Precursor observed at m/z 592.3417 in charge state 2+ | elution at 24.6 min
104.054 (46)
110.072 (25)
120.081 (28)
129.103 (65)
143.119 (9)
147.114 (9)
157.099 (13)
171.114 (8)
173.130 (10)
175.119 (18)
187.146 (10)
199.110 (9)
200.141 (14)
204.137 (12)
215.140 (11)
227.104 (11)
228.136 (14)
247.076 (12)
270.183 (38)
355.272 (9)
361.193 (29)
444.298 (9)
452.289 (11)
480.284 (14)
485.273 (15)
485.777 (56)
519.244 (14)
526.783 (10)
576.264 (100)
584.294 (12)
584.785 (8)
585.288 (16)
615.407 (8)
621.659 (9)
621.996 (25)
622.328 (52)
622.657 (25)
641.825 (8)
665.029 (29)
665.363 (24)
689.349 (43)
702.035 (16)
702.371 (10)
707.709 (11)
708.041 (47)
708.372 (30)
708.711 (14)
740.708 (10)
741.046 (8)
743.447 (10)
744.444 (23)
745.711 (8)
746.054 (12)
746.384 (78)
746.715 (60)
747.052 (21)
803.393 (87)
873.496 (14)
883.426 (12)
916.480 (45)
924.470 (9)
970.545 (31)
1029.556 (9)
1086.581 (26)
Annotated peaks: 175.119 -> y1, 187.146 -> a2, 215.140 -> b2, 444.298 -> y4, 485.273 -> y9²⁺, 526.783 -> y10-H2O²⁺, 743.447 -> y7
Best hit: LTPEEGIGLVR
Reliability: 90%
PTMs: none; Calculated monoisotopic mass: 1182.6608 Da; Error: +6.8 ppm; Intensity explained: 6%; Protein match: DNA-directed DNA polymerase (DEACI_0362, A0A8S0XZH0); Residues: 173-183; Protein's organism: Acididesulfobacillus acetoxydans; Measured neutral mass: 1182.669 Da

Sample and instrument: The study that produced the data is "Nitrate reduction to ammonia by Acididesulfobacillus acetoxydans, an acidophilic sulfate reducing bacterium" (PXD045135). The sample was sourced from Acididesulfobacillus acetoxydans. Sample conditions: strain: DSM 29876; material: cells; medium: anoxic basal medium with glycerol and yeast extract; time: mid-exponential phase; treatment: sulfate as electron acceptor (20 mM sulfate). The enzyme used for digestion was trypsin. Recorded with HCD fragmentation (instrument: Orbitrap Exploris 480).